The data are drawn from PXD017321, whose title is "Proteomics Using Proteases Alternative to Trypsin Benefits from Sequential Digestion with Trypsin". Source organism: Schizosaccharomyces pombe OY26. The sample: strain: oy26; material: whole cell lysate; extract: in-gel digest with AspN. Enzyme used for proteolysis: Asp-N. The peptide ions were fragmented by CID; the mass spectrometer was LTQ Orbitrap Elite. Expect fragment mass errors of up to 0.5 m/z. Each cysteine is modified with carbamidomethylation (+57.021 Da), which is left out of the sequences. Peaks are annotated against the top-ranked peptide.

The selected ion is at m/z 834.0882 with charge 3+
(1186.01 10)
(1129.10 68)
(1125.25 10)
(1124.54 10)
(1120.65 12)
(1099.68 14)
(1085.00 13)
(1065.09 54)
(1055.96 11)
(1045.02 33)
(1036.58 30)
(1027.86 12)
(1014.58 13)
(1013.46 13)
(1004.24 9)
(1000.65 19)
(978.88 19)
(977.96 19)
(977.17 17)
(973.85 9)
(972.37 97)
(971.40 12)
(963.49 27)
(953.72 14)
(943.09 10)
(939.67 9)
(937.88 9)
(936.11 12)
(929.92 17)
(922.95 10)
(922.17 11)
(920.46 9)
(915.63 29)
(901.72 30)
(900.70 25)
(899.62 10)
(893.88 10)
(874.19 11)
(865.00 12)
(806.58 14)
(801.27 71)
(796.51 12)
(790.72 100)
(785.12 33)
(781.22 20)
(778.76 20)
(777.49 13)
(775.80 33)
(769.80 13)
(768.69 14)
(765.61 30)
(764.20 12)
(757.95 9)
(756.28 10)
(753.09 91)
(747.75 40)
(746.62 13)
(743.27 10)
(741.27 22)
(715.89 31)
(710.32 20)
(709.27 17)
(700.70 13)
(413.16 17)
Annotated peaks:
| m/z | ion |
|---|---|
| 413.16 | b3 |
| 710.32 | b6 |
| 753.09 | b20^3+ |
| 765.61 | b13^2+ |
| 790.72 | b21^3+ |
| 801.27 | b14^2+ |
| 865.00 | b15^2+ |
| 900.70 | y8 |
| 915.63 | b16^2+ |
| 971.40 | y9 |
| 972.37 | b17^2+ |
| 1000.65 | b18^2+ |
| 1045.02 | y19^2+ |
| 1124.54 | y20^2+ |
Match: DHCPAEKGETYQLAKTLGQQLI
ID confidence: secure
Close rivals: none close
Modifications: only the fixed ones
Elemental formula: C108H174N30O36S
Precursor mass error: -0.0 ppm
Share of listed intensity explained: 39%
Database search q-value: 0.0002
Protein match: Fatty acid synthase subunit alpha (fas2, Q10289)
Position in protein: 452-473
Organism: Schizosaccharomyces pombe
Neutral mass: 2499.243 Da
Order not fixed by the main ion series: D1-H2, P4-E6, K7-L13